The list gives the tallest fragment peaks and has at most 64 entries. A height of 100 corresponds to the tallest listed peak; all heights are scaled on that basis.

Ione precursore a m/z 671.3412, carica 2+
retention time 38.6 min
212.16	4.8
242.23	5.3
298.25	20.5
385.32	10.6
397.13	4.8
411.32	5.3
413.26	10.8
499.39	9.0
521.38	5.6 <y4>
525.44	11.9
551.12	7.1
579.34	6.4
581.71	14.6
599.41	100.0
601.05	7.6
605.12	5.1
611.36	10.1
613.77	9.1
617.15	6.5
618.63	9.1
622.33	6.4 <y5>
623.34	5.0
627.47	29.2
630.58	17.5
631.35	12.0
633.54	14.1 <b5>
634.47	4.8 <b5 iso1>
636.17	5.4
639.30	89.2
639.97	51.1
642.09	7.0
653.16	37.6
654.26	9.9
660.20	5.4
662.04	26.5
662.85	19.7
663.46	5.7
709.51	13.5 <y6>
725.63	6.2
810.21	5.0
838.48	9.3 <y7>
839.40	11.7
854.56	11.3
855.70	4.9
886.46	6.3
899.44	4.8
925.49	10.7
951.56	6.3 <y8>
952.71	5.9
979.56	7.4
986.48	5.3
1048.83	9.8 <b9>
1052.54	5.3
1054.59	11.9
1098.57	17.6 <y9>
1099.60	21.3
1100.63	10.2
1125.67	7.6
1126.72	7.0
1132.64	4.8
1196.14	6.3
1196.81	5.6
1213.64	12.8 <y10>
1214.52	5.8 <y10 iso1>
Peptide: KDFIESTNIM[Oxidation]K
Confidence in the match: probable, 90%
Lower-ranked matches: n/a
Mods: oxidation on M10 | Chemical formula: C58H96N14O20S | Precursor error: +2.4 ppm | Explained intensity: 13% | Neutral mass: 1340.668 Da | Residues the ladder does not order: N8-I9, M10-K11

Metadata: Sample: Clostridioides difficile 050-P50-2011. Experimental condition: material: cells (cytoplasmic proteome); genotype: wild type; treatment: high iron; dose: 15 µM iron; time: exponential growth phase; medium: Clostridium difficile minimal medium (CDMM). The digesting enzyme was trypsin. The spectra come from LTQ Orbitrap Elite, and fragmentation was by CID. Fragments were measured at unit resolution, so match them within 0.5 m/z.